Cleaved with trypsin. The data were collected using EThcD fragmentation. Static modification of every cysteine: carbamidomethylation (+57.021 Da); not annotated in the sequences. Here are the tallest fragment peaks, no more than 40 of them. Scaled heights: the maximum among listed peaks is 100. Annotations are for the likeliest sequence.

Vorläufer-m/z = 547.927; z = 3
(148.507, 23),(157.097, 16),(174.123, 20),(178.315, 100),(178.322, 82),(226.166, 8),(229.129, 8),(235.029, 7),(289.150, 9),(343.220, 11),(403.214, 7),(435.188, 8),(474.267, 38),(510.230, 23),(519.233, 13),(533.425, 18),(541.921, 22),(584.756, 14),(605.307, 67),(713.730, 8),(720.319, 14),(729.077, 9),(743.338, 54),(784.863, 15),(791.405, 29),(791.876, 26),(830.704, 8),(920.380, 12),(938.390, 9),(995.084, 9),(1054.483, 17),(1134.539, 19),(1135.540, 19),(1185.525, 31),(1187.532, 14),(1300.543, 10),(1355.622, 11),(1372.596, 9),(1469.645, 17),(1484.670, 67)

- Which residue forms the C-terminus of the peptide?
  Arginine, symbol R.

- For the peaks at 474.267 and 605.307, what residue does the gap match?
  The residue mass of methionine (M) is 131.040, which matches the gap of 131.040.

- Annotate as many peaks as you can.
  474.267 is y4, 605.307 is y5 +M, 791.405 is y7 +SV, 743.338 is y13^2, 343.220 is z3 +ALR, 1134.539 is z10, 1469.645 is z13 +DYG, 784.863 is z14^2 +V, 157.097 is b2 +GV, 435.188 is b4 +DY, 720.319 is b7 +GDL, 938.390 is b9 +MS, 174.123 is c2 +GV, 289.150 is c3 +D, 1054.483 is c10, 1185.525 is c11 +M, 1300.543 is c12 +D, 1484.670 is c14 +AL, 1135.540 is z10+H, 1355.622 is z12+H, 920.380 is b9-H2O, 541.921 is parent-H2O^3

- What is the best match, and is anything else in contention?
  GVDYGDLMSVMDALR [very strong]

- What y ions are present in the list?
  y4, y5, y7 and y13.

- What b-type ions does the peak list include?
  b2, b4, b7 and b9.

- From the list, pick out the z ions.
  z3, z10, z13 and z14.